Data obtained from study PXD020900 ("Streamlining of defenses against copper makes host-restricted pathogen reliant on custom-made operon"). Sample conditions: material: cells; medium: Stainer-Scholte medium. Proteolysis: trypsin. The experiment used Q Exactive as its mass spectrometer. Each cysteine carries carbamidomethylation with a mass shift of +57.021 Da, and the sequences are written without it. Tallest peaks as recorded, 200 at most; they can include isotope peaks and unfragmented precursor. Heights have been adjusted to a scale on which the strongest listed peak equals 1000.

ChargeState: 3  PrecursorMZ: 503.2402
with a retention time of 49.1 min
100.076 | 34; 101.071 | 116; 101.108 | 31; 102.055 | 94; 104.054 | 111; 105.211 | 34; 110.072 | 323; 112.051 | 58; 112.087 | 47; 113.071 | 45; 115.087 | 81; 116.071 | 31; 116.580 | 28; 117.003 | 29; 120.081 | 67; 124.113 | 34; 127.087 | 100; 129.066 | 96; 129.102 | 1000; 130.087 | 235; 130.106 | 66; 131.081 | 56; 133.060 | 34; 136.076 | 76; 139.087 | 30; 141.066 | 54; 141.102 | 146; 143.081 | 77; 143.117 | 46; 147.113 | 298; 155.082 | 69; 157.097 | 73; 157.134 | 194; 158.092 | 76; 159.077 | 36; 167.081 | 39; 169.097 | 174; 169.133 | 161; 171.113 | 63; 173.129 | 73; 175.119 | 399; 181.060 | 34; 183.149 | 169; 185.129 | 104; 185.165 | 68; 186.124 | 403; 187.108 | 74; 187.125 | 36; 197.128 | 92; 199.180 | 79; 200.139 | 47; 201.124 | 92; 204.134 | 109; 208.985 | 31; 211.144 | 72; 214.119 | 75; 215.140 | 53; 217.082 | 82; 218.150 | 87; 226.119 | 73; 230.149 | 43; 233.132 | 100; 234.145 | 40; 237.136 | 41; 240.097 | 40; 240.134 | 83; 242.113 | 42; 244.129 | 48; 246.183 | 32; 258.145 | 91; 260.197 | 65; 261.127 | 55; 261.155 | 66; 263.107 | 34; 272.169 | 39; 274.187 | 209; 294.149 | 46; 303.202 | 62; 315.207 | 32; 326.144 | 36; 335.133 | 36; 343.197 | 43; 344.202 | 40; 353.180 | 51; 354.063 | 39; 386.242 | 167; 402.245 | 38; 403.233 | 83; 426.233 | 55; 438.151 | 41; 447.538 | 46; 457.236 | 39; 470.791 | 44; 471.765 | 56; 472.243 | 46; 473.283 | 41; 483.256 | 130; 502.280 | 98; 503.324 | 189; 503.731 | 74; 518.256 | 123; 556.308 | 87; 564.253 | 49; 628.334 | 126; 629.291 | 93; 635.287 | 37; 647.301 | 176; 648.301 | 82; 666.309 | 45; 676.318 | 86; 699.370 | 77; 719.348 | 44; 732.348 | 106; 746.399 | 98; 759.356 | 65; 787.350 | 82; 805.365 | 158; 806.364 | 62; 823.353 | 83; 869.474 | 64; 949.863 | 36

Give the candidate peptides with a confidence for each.
* NVKDVM(ox)GTEDEVR [99%]

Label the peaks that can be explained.
186.12 -> a2, 175.12 -> y1, 274.19 -> y2, 647.30 -> y5, 805.37 -> y7, 518.26 -> y4, 104.05 -> immonium M, 102.06 -> immonium E, 629.29 -> y5-18, 556.31 -> b5, 403.23 -> y3, 787.35 -> y7-18, 648.30 -> y5 isotope, 158.09 -> y1-17, 214.12 -> b2, 806.36 -> y7 isotope, 112.09 -> immonium R-17, 343.20 -> internal VKD, 457.24 -> b4, 187.13 -> a2 isotope, 101.11 -> immonium K

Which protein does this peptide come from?
L-ectoine synthase (ectC, Q7WHI9), residues 5 to 17.

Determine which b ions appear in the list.
b2, b4 and b5.